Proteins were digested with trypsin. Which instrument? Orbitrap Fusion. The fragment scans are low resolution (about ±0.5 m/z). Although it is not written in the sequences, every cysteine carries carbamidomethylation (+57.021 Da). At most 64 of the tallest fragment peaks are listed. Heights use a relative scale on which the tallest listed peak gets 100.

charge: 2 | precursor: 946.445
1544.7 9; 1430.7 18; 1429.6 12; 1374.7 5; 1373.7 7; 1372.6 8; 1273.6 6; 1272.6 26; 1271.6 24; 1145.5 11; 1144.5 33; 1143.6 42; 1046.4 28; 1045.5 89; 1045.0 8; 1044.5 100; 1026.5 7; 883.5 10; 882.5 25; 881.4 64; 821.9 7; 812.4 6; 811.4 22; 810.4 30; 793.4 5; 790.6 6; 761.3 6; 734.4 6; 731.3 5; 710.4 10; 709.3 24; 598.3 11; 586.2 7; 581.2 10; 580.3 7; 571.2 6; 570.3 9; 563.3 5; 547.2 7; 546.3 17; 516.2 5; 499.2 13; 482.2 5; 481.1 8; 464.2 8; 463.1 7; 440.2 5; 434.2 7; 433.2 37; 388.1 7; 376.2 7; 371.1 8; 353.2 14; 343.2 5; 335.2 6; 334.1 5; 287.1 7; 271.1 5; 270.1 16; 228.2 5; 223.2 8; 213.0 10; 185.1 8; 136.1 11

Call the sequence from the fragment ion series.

The precursor's neutral mass is 1890.875 Da, given m/z 946.445 and charge 2+.

Reading the y ions from the C-terminus, with water plus a proton (19.018) as the start:
y? 376.2: +357.2 = a gap that this step does not resolve
y? 433.2: +57.0 = G
y? 546.3: +113.1 = L/I
y? 709.3: +163.0 = Y
y? 810.4: +101.1 = T
y? 881.4: +71.0 = A
y? 1044.5: +163.1 = Y
y? 1143.6: +99.1 = V
y? 1271.6: +128.0 = K/Q
y? 1372.6: +101.0 = T
y? 1429.6: +57.0 = G
y? 1544.7: +115.1 = D
The whole peptide (MH+) lies 347.2 above the last y ion, matching a gap that this step does not resolve

Combined: <347.2>DGT(K/Q)VYATYLG<357.2>. These steps give only the mass of each gap. L = Leu or Ile.

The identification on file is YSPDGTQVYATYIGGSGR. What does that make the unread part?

347.2 Da is YSP, whose residues add up to 347.148.
357.2 Da is GSGR, whose residues add up to 357.176.
Peptide mass: 1890.875 Da (calculated).

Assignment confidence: 99%
Peak identities: 1044.5 is y10, 881.4 is y9, 1143.6 is y11, 433.2 is y5, 1144.5 is y11 isotope, 810.4 is y8, 882.5 is y9 isotope, 709.3 is y7, 1271.6 is y12, 546.3 is y6, 1429.6 is y14, 710.4 is y7 isotope, 1544.7 is y15, 223.2 is a2, 1372.6 is y13, 547.2 is y6 isotope, 1373.7 is y13 isotope, 1026.5 is y10-H2O, 376.2 is y4, 463.1 is b4, 434.2 is y5 isotope, 793.4 is y8-NH3, 731.3 is b7-H2O, 563.3 is y11-H2O²⁺